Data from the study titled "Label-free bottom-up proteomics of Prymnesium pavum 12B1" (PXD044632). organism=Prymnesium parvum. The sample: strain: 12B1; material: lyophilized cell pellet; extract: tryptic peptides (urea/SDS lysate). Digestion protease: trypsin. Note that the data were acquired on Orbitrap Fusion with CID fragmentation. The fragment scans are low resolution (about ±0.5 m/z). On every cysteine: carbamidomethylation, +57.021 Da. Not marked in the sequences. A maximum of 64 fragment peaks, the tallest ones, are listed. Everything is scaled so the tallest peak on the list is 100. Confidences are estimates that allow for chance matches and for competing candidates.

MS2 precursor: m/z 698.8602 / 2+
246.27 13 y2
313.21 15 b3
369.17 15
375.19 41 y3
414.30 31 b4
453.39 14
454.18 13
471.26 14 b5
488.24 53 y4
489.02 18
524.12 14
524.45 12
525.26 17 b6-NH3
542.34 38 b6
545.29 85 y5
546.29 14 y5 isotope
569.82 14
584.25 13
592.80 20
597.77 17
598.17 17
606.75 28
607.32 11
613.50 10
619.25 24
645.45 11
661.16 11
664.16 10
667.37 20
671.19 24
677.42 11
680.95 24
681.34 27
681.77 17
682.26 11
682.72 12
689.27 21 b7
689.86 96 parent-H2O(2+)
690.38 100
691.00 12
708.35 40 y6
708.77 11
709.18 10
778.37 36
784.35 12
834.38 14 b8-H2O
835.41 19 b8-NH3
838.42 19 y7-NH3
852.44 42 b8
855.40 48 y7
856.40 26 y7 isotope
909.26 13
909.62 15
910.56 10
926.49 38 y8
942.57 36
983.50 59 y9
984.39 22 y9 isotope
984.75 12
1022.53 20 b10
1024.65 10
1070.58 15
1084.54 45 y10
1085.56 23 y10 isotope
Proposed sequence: LAQTGAFYGIEAR
Confidence in the match: 99%
Modified residues: none; Precursor mass error: -6.3 ppm; Explained intensity: 55%; Backbone bonds with an ion: 9 of 12; Organism: Prymnesium parvum